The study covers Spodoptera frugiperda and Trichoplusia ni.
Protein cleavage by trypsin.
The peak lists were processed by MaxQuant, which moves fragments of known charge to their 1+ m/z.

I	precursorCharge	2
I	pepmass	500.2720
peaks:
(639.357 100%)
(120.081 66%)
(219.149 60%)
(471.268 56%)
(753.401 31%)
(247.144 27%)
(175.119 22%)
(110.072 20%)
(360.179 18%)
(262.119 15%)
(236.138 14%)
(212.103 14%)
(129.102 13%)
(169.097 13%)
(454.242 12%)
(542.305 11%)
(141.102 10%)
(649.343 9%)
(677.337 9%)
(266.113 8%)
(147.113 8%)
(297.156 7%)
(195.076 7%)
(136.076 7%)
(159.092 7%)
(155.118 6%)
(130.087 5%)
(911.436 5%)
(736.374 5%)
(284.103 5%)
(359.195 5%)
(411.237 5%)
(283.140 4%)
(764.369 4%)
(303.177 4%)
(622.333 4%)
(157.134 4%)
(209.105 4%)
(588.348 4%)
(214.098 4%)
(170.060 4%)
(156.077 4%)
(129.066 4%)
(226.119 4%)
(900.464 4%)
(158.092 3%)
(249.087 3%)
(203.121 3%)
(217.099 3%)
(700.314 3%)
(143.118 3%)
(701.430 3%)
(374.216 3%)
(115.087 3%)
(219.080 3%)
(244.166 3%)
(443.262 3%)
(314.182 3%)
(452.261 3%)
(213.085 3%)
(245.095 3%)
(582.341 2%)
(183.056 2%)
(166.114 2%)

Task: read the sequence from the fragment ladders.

For the precursor at m/z 500.2720 in charge state 2+, the neutral mass is 998.529 Da.

The y series goes from the C-terminus, and its starting value is water plus a proton (19.018):
y1 175.119: +156.101 = R
y? 303.177: +128.058 = a gap, perhaps Q, or A + G
y? 374.216: +71.039 = A
y? 471.268: +97.052 = P
y? 542.305: +71.037 = A
y? 639.357: +97.052 = P
y? 753.401: +114.044 = N
y? 900.464: +147.063 = F
Going from the last y ion to the whole peptide (MH+): 99.07 = V

So far the sequence reads VFNPAPA{128.058}R, with masses in place of the unread parts.

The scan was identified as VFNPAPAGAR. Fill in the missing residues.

The gap of 128.058 is GA, calculated 128.059.
Peptide mass: 998.530 Da (calculated).

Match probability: 0.99
Peak identities: imm. F = 120.081 | int(AG) = 129.066 | int(PA-CO) = 141.102 | y1-NH3+ = 158.092 | int(PA) = 169.097 | y1+ = 175.119 | int(NP) = 212.103 | a2+ = 219.149 | int(PAG) = 226.119 | y5++ = 236.138 | b2+ = 247.144 | int(FN) = 262.119 | int(NPA) = 283.140 | int(APAG) = 297.156 | y3+ = 303.177 | y4+ = 374.216 | y5-NH3+ = 454.242 | y5+ = 471.268 | y6+ = 542.305 | y7-NH3+ = 622.333 | y7+ = 639.357 | b8-H2O+ = 736.374 | y8+ = 753.401 | y9+ = 900.464